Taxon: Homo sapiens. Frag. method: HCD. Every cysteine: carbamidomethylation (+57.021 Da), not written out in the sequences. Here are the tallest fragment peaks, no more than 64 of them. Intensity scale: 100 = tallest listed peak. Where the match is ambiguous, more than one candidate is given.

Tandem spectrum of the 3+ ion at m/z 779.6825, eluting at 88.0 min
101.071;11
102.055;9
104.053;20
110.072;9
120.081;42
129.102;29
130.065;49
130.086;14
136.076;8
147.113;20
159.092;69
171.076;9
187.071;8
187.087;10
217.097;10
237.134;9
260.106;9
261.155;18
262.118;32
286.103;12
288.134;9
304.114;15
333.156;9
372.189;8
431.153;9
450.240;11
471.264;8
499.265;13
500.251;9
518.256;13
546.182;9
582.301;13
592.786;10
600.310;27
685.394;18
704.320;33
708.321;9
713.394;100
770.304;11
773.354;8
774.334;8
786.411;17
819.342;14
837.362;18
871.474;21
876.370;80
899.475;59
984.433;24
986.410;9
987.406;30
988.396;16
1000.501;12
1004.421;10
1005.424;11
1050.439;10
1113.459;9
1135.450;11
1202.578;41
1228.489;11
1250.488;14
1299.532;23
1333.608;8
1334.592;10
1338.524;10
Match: RDNLTLWTSDMQGDGEEQNK - very high, 99%
Precursor mass error: -3.5 ppm | Cleavages seen: 13 of 19 | Organism: Homo sapiens | Precursor neutral mass: 2336.026 Da | Order not shown by the fragments: R1-L4, T8-S9, G15-E16, E17-Q18
Fragment assignments:
147.113	y1
261.155	y2
518.256	y4
704.320	y6
819.342	y7
876.370	y8
1004.421	y9
1135.450	y10
1250.488	y11
499.265	b4
600.310	b5
713.394	b6
899.475	b7
450.240	b7++
1202.578	b10
1333.608	b11
129.102	y1-H2O
130.086	y1-NH3
372.189	y3-NH3
500.251	y4-H2O
986.410	y9-H2O
987.406	y9-NH3
582.301	b5-H2O
592.786	b10-H2O++
837.362	b15-NH3++
471.264	a4
685.394	a6
871.474	a7
187.071	int(GE)
260.106	int(MQ)
286.103	int(TSD-H2O)
288.134	int(WT)
304.114	int(TSD)
101.071	imm Q
102.055	imm E
104.053	imm M
159.092	imm W
1005.424	y9 isotope